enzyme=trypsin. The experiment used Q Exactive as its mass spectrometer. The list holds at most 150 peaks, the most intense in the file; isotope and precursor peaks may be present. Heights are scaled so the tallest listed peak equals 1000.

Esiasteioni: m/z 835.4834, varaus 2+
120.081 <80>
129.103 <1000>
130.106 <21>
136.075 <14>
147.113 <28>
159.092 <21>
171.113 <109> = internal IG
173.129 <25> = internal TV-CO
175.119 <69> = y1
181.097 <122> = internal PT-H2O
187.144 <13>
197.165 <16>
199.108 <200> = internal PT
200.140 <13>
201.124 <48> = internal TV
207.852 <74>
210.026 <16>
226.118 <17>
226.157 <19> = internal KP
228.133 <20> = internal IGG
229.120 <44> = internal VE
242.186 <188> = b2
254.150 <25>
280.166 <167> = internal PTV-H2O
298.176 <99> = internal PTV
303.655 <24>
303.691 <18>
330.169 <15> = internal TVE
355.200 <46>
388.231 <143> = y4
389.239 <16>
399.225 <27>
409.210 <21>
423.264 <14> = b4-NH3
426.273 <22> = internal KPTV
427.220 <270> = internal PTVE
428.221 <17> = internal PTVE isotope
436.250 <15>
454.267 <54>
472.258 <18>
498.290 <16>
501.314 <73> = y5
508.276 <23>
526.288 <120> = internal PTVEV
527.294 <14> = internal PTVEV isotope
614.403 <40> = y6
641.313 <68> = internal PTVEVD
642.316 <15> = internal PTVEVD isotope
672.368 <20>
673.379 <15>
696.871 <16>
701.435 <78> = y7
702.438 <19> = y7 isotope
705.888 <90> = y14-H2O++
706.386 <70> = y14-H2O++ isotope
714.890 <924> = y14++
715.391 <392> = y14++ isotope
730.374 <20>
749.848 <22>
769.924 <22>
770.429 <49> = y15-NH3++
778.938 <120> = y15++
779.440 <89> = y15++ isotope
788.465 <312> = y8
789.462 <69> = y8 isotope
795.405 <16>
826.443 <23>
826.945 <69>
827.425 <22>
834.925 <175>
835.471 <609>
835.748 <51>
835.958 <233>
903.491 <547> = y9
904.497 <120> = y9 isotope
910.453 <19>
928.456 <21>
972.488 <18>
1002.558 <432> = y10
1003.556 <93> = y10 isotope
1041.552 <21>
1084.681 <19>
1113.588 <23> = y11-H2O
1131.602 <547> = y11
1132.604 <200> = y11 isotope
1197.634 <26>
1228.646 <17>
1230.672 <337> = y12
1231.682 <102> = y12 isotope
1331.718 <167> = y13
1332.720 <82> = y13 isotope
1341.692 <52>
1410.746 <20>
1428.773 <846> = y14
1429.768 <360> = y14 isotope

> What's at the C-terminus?
Arginine, R.

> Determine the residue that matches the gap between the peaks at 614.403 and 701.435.
Spacing 87.032 -> serine (S), residue mass 87.032.

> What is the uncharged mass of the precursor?
1668.952 Da, from (m/z − 1.00728) × 2.

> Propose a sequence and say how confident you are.
#1 LKPTVEVDSSLIGGVR, 99%

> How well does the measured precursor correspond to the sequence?
The expected m/z is 835.4778, making the error +6.7 ppm.

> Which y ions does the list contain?
y1, y4, y5, y6, y7, y8, y9, y10, y11, y12, y13, y14 and y15.

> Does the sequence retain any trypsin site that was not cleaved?
No missed cleavages.

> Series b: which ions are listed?
b2.